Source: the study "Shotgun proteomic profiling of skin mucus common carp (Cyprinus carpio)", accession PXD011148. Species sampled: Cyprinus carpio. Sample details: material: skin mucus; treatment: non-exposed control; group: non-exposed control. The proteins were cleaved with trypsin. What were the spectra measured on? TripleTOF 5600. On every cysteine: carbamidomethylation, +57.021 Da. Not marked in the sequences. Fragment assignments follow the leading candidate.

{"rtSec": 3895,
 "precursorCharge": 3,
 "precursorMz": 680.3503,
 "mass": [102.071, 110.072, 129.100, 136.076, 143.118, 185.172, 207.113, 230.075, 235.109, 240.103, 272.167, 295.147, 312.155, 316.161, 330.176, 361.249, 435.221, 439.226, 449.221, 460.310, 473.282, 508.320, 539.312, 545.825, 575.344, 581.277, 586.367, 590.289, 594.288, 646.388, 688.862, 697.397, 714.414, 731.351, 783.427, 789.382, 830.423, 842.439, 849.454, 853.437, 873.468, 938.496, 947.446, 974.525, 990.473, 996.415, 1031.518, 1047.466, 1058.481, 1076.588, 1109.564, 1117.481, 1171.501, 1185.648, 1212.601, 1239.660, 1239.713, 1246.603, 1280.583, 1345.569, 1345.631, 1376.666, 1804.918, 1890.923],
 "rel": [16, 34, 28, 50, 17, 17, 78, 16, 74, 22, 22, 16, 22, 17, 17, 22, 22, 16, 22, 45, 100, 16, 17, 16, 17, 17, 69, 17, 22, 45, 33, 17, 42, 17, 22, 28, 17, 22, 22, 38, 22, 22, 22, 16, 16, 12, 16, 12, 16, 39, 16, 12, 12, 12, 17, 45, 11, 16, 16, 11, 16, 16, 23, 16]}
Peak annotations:
mz,ion
361.249,y3
460.310,y4
575.344,y5
646.388,y6
1076.588,y10
1239.660,y11
688.862,y12^2+
853.437,y15^2+
1804.918,y16
938.496,y17^2+
235.109,b2
435.221,b4
1280.583,b11
316.161,b3-H2O
207.113,a2
110.072,immonium H
136.076,immonium Y
Potential peptides:
#1 YAVTEVHYTTDIADVLTK (firm, 99%)
Formula: C92H143N21O31
Precursor error: +1.6 ppm
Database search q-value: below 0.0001
Residues the ladder does not order: E5-V6, T9-D11, L16-K18